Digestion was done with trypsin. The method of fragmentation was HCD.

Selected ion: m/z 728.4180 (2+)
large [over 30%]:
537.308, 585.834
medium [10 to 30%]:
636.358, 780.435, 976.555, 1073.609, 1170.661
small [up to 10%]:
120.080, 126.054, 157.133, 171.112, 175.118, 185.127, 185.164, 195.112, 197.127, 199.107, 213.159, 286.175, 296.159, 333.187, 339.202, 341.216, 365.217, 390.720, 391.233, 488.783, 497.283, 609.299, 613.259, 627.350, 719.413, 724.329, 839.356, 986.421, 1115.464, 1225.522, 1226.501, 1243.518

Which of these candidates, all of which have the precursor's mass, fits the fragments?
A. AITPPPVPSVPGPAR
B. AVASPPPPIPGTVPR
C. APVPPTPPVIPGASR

Answer A: AITPPPVPSVPGPAR. b and y ions with a match: 13 for A, 2 for B and 3 for C.

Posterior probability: 0.99
Peaks accounted for: 585.834 is y12^2+, 537.308 is y11^2+, 1073.609 is y11, 636.358 is y13^2+, 1170.661 is y12, 976.555 is y10, 780.435 is y8, 497.283 is y5, 391.233 is int. PPPV, 185.127 is b2, 286.175 is b3, 157.133 is a2, 171.112 is int. TP-CO, 488.783 is y10^2+, 390.720 is y8^2+, 199.107 is int. TP, 195.112 is int. PP, 719.413 is parent-H2O^2+, 296.159 is int. TPP, 197.127 is int. PV, 175.118 is y1, 627.350 is y13-H2O^2+, 365.217 is b4-H2O, 333.187 is y7-H2O^2+
Likely interfering peptide: LVQEFDDFEASR, 2+, precursor 728.34. Ions: 213.159 is b2, 341.216 is b3, 609.299 is y5, 724.329 is y6, 839.356 is y7, 986.421 is y8, 1115.464 is y9, 1243.518 is y10